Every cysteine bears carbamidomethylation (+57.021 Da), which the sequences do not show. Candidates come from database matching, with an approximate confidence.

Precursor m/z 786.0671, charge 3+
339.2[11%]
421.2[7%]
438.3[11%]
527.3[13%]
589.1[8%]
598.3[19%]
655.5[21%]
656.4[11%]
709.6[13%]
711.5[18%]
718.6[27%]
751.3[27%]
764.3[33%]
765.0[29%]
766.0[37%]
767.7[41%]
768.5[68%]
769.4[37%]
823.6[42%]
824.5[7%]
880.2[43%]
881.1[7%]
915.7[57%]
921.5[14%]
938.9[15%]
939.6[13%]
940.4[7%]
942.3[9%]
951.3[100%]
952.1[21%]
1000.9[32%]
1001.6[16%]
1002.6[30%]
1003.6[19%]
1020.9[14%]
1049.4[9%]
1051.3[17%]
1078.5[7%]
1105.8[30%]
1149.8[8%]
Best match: [+27.9949]-GVATVAALDADAHQSLAQEYGIK
Estimated probability: 80%
Measured neutral mass: 2355.179 Da
Assignments: b4-H2O (339.2); b5-H2O (438.3); b6 (527.3); b7 (598.3); b15-H2O^2+ (709.6); b8 (711.5); b15^2+ (718.6); y14^2+ (766.0); y15^2+ (823.6); y16^2+ (880.2); y17^2+ (915.7); y8 (921.5); b19^2+ (938.9); y18^2+ (951.3); y19^2+ (1000.9); b20^2+ (1020.9); b21^2+ (1049.4); y20^2+ (1051.3); b22^2+ (1105.8)

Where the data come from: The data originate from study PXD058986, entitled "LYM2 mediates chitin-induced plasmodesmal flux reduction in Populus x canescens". Sample species: Populus tremula x Populus alba. The protease used was trypsin. The instrument was LTQ Orbitrap Velos. MS2 resolution: low (0.5 m/z tolerance).